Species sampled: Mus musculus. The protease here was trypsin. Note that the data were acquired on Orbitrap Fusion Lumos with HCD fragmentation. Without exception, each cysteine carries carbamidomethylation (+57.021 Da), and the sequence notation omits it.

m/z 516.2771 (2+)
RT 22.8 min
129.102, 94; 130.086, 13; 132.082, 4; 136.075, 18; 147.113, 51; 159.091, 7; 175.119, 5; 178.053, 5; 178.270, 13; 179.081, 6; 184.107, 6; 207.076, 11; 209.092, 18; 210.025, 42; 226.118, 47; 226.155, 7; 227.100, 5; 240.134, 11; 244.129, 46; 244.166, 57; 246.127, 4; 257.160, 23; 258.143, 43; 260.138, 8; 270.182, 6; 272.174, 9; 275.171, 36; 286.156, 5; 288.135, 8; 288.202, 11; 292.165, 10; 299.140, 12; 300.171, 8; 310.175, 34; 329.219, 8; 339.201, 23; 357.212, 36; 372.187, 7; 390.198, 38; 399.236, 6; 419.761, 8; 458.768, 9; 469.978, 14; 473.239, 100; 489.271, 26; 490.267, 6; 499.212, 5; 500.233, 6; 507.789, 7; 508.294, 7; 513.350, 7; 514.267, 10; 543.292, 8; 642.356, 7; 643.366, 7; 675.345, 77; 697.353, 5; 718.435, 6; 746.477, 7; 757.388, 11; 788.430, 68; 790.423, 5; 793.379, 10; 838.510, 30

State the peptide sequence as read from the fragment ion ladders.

For the precursor at m/z 516.2771 in charge state 2+, the neutral mass is 1030.540 Da.

y-ion series, C-terminus onward, starting at 19.018 (water plus a proton):
y1 147.113: +128.095 = K
y2 275.171: +128.058 = Q
y3 390.198: +115.027 = D
y4 489.271: +99.073 = V
y5 675.345: +186.074 = W
y6 788.430: +113.085 = L/I
The gap from the last y ion to the whole peptide (MH+) is 243.12, which corresponds to tentatively D + K, or G + W, or R + S, order unknown

From a start of one proton (1.007), the b ions read from the N-terminal end:
b2 244.129: +243.122 = tentatively D + K, or R + S, order unknown
b3 357.212: +113.083 = L/I
b4 543.292: +186.080 = W
b5 642.356: +99.064 = V
b6 757.388: +115.032 = D
From the last b ion to the whole peptide (MH+ - H2O): 256.15 = tentatively K + Q, order unknown

Combined: [gap 243.122]LWVDQK. These steps give only the mass of each gap. Each L may be isoleucine.

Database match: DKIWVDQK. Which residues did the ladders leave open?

The gap of 243.122 is DK, calculated 243.122.
Its calculated mass is 1030.545 Da, and the precursor gives 1030.540.

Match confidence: 0.99
Marked peaks:
* 147.11 = y1
* 275.17 = y2
* 390.20 = y3
* 489.27 = y4
* 675.35 = y5
* 788.43 = y6
* 458.77 = y7 2+
* 244.13 = b2
* 357.21 = b3
* 543.29 = b4
* 642.36 = b5
* 757.39 = b6
* 129.10 = y1-H2O
* 130.09 = y1-NH3
* 257.16 = y2-H2O
* 258.14 = y2-NH3
* 372.19 = y3-H2O
* 226.12 = b2-H2O
* 227.10 = b2-NH3
* 339.20 = b3-H2O
* 329.22 = a3
* 272.17 = internal IW-CO
* 286.16 = internal WV
* 300.17 = internal IW
* 399.24 = internal IWV
* 514.27 = internal IWVD
* 159.09 = Imm-W